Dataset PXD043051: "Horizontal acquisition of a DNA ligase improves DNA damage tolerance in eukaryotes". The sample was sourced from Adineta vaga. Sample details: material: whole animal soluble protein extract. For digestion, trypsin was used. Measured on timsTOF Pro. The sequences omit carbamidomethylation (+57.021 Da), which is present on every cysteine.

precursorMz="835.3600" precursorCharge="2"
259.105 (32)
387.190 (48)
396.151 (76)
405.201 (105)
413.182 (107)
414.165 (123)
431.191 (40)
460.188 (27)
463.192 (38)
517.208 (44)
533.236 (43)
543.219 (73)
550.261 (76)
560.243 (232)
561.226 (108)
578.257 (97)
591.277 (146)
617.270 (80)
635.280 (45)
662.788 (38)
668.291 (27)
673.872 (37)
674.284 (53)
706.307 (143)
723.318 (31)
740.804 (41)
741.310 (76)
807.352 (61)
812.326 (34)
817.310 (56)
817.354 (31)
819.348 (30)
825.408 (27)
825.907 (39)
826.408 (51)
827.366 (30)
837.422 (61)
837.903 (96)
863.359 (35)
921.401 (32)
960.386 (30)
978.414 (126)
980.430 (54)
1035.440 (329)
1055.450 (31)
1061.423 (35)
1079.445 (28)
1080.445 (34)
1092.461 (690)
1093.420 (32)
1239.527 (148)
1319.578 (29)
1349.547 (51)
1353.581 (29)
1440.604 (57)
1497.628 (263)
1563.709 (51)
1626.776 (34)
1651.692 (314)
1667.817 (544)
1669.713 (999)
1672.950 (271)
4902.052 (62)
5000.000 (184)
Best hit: TAGSNFGGGNTDWEEK
Conf.: near certain, 99%
Runners-up: none in contention
PTMs: none; Formula: C70H100N20O28; Cleavages seen: 12 of 15; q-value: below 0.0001; Precursor neutral mass: 1668.705 Da; Order taken from the database: T1-A2, E14-K16
Labelled peaks:
259.105	internal GSN
387.190	y3-18
405.201	y3
413.182	b5-18
414.165	b5-17
431.191	b5
517.208	internal NTDW
550.261	a6
560.243	b6-18
561.226	b6-17
578.257	b6
591.277	y4
617.270	b7-18
635.280	b7
668.291	y12-18^2
674.284	b8-18
706.307	y5
740.804	y14-17^2
807.352	y6
863.359	b10
921.401	y7
978.414	y8
1035.440	y9
1061.423	b12-18
1079.445	b12
1080.445	b12+i
1092.461	y10
1239.527	y11
1353.581	y12
1440.604	y13
1497.628	y14
1669.713	precursor